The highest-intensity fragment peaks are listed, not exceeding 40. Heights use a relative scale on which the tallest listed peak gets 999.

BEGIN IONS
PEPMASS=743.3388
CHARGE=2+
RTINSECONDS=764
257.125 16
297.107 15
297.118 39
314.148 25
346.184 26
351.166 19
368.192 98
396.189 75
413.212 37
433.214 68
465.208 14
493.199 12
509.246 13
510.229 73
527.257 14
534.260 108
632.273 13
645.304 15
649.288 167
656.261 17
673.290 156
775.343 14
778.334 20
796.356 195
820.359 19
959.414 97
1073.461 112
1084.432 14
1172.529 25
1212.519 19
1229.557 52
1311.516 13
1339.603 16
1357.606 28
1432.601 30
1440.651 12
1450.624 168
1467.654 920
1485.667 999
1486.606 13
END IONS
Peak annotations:
346.184  y3
433.214  y4
534.260  y5
649.288  y6
796.356  y7
959.414  y8
1073.461  y9
1172.529  y10
1229.557  y11
1357.606  y12
257.125  b2
314.148  b3
413.212  b4
527.257  b5
632.273  y6-NH3
778.334  y7-H2O
1212.519  y11-NH3
1339.603  y12-H2O
297.118  b3-NH3
396.189  b4-NH3
509.246  b5-H2O
510.229  b5-NH3
673.290  b6-NH3
820.359  b7-NH3
1485.667  parent
Putative peptide: QQGVNYFDTSGNR
Probability: 99%
Alternative assignments: none
Molecular formula: C62H92N20O23
Error: -0.9 ppm
Neutral mass: 1484.663 Da
Order taken from the database: G11-R13

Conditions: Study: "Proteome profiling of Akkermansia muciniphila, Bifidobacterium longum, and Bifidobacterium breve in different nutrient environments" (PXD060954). The sample material stems from Akkermansia muciniphila ATCC BAA-835. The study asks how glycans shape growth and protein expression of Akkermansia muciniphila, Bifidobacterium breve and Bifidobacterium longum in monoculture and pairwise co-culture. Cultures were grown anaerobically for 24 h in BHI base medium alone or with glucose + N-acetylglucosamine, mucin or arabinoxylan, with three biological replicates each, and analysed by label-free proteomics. Experimental condition: strain: ATCC BAA-835; treatment: monoculture; medium: BHI base medium; material: cell pellet; time: 24 h. The peptides come from proteins digested with trypsin. MS used: timsTOF Pro.